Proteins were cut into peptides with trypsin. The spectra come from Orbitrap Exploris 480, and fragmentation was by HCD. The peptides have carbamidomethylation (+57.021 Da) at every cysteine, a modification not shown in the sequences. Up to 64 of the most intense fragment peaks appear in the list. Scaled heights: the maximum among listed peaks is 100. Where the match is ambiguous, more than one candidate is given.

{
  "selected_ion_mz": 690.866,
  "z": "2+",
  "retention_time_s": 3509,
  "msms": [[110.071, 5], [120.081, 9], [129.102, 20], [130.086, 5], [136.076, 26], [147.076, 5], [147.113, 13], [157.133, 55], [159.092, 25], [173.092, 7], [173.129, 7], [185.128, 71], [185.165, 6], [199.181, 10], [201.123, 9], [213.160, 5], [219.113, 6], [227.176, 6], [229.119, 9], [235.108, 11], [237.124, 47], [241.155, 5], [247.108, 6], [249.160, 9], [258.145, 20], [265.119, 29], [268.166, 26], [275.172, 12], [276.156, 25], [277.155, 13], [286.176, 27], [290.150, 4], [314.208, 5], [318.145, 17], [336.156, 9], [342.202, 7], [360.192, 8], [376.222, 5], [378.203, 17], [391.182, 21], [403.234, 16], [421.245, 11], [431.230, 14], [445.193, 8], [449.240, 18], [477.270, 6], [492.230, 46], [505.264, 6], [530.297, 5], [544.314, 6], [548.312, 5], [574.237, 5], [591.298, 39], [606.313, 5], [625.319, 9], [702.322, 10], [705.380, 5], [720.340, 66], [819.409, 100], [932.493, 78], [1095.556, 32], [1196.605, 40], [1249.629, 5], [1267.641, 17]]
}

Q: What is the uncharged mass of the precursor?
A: In daltons, 1379.717, from (m/z − 1.00728) × 2.

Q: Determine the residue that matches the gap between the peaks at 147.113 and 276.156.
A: Between the peaks lies a gap of 129.043, matching glutamate (E), for which the residue mass is 129.043.

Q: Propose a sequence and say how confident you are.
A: IATYLVEVTDEK, probability 99%

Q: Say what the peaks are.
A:
* 147.11 = y1 +K
* 276.16 = y2 +E
* 391.18 = y3 +D
* 492.23 = y4 +T
* 591.30 = y5 +V
* 720.34 = y6 +E
* 819.41 = y7 +V
* 932.49 = y8 +L
* 1095.56 = y9 +Y
* 1196.61 = y10 +T
* 1267.64 = y11 +A
* 185.13 = b2 +IA
* 286.18 = b3 +T
* 449.24 = b4 +Y
* 129.10 = y1-H2O
* 130.09 = y1-NH3
* 258.15 = y2-H2O
* 1249.63 = y11-H2O
* 625.32 = y11-H2O^2
* 268.17 = b3-H2O
* 431.23 = b4-H2O
* 544.31 = b5-H2O
* 157.13 = a2
* 421.25 = a4
* 173.09 = int(AT)
* 173.13 = int(VT-CO)
* 185.17 = int(LV-CO)
* 201.12 = int(VT)
* 213.16 = int(LV)
* 229.12 = int(VE)
* 237.12 = int(TY-CO)
* 247.11 = int(TY-H2O)
* 249.16 = int(YL-CO)
* 265.12 = int(TY)
* 277.16 = int(YL)
* 318.15 = int(ATY-H2O)
* 336.16 = int(ATY)
* 342.20 = int(LVE)
* 360.19 = int(TYL-H2O)
* 376.22 = int(YLV)
* 378.20 = int(TYL)
* 445.19 = int(EVTD)
* 477.27 = int(TYLV)
* 505.26 = int(YLVE)
* 136.08 = Imm-Y

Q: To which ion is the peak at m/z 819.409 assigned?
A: The peak at m/z 819.409 comes from y7, that is, the last 7 residues (VEVTDEK), charge 1+.

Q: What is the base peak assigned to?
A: m/z 819.409: y7, the last 7 residues (VEVTDEK), charge 1+.

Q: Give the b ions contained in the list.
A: b2, b3 and b4.